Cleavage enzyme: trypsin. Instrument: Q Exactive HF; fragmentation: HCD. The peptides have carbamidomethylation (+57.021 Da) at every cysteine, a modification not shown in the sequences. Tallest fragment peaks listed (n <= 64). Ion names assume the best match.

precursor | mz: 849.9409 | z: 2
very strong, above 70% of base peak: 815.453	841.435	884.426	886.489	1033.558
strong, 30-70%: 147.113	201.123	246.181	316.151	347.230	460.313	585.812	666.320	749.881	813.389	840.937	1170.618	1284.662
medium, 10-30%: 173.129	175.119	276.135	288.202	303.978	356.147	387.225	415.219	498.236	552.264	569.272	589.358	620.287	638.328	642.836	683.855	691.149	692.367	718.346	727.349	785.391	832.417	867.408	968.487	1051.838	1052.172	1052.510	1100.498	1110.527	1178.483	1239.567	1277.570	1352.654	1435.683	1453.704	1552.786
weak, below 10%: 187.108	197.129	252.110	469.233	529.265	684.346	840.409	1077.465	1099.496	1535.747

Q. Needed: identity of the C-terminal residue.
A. Lysine [K].

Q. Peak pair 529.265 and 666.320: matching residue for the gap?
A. The residue mass of histidine (H) is 137.059, which matches the gap of 137.055.

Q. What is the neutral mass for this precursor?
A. The calculation (m/z − 1.00728) × 2 returns 1697.867 Da.

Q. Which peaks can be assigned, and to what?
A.
147.113 → y1 +K
246.181 → y2 +V
347.230 → y3 +T
460.313 → y4 +L
589.358 → y5 +E
815.453 → y7 +PE
886.489 → y8 +A
1033.558 → y9 +F
1170.618 → y10 +H
585.812 → y10++
1284.662 → y11 +N
642.836 → y11++
692.367 → y12++ +V
749.881 → y13++ +D
201.123 → b2 +SL
316.151 → b3 +D
415.219 → b4 +V
529.265 → b5 +N
666.320 → b6 +H
813.389 → b7 +F
884.426 → b8 +A
1110.527 → b10 +PE
1239.567 → b11 +E
620.287 → b11++
1352.654 → b12 +L
1453.704 → b13 +T
727.349 → b13++
683.855 → y12-NH3++
867.408 → b8-NH3
1435.683 → b13-H2O
718.346 → b13-H2O++
1535.747 → b14-NH3
173.129 → a2
387.225 → a4
638.328 → a6
785.391 → a7
840.937 → parent-H2O++
841.435 → parent-NH3++
252.110 → internal-NH
356.147 → internal-PEE
469.233 → internal-PEEL

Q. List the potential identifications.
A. SLDVNHFAPEELTVK
Reliability: very strong

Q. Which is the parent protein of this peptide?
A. Heat shock protein beta-1 (HSPB1, Q3T149), residues 94 to 108.